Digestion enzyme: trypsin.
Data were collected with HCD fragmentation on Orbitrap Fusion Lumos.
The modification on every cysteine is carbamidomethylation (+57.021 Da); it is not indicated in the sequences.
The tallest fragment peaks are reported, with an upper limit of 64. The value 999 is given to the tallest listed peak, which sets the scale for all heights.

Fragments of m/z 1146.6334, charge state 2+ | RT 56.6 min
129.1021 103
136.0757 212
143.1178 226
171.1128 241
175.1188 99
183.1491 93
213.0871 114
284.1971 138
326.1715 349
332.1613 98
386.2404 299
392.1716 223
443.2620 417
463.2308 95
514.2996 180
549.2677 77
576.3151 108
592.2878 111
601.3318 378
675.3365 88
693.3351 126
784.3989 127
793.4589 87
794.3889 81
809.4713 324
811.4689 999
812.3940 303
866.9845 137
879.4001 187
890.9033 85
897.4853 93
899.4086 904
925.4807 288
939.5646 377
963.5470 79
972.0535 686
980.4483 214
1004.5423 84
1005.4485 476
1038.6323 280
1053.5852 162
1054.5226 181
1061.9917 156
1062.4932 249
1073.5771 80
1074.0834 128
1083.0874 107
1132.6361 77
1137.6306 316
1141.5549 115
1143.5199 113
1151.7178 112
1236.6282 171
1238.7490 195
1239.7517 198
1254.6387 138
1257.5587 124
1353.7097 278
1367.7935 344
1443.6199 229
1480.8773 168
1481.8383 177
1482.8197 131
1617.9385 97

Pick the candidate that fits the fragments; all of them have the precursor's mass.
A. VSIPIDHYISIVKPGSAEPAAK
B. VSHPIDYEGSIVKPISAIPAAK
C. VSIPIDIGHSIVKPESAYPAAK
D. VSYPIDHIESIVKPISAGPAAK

Answer: D
The b and y ions that match come to 5 for A, 6 for B, 5 for C and 24 for D.

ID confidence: very high, 99%
Peak labels:
811.47 → y9
972.05 → y19²⁺
443.26 → y5
601.33 → y7
939.56 → y10
326.17 → int(PID)
1367.79 → y14
809.47 → y16²⁺
1137.63 → p-H2O²⁺
812.39 → b7
386.24 → y4
925.48 → b8
1038.63 → y11
1353.71 → b12
136.08 → imm Y
1239.75 → y13 iso1
1238.75 → y13
1054.52 → b9
514.30 → y6
1236.63 → b11-H2O
1480.88 → y15
1053.59 → y20²⁺
1254.64 → b11
866.98 → y17²⁺
1074.08 → b21²⁺ iso1
784.40 → a7
1141.55 → b10
1151.72 → y12
576.32 → int(PIDHI)
129.10 → y1-H2O
332.16 → b3-H2O
1617.94 → y16
463.23 → int(PIDH)
897.49 → a8
675.34 → b6
793.46 → y9-H2O
794.39 → b7-H2O
1073.58 → b21²⁺
963.55 → y19-NH3²⁺
Likely co-fragmented peptide: AVLPDPGSLGENYTGETSIGCR, 2+, precursor 1147.04. Ions: b2 171.11, y1 175.12, b3 284.20, y3 392.17, y5 592.29, y6 693.34, y8 879.40, y9 980.45, y10 1143.52, y11 1257.56, y13 1443.62